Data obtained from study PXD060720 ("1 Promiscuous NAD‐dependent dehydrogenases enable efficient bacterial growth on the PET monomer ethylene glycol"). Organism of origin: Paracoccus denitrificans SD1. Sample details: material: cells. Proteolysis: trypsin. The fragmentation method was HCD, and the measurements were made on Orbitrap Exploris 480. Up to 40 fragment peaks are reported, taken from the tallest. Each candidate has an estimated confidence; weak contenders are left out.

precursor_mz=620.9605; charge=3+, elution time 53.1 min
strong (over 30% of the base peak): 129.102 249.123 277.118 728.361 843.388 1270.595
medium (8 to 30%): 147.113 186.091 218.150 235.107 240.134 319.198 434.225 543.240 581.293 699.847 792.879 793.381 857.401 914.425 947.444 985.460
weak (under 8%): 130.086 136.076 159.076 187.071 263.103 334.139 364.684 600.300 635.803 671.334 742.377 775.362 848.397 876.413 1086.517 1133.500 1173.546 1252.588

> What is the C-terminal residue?
Lysine, i.e. K.

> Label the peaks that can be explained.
{"147.113": "y1", "218.150": "y2", "319.198": "y3", "434.225": "y4", "581.293": "y5", "728.361": "y6", "364.684": "y6^2", "843.388": "y7", "914.425": "y8", "985.460": "y9", "1086.517": "y10", "1173.546": "y11", "1270.595": "y12", "635.803": "y12^2", "699.847": "y13^2", "792.879": "y15^2", "857.401": "y16^2", "277.118": "b2", "334.139": "b3", "775.362": "b7", "876.413": "b8", "947.444": "b9", "129.102": "y1-H2O", "130.086": "y1-NH3", "1252.588": "y12-H2O", "848.397": "y16-H2O^2", "249.123": "a2", "159.076": "internal EG-CO", "187.071": "internal EG", "235.107": "internal DF-CO", "263.103": "internal DF", "543.240": "internal PSTAAD", "793.381": "y15^2 isotope"}

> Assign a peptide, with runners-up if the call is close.
FEGEKPSTAADFFDTAK (99%)

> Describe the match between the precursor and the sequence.
We calculate m/z 620.9599, so the error is +1.0 ppm.

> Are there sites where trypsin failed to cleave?
Missed cleavages: none.

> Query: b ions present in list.
b2, b3, b7, b8 and b9.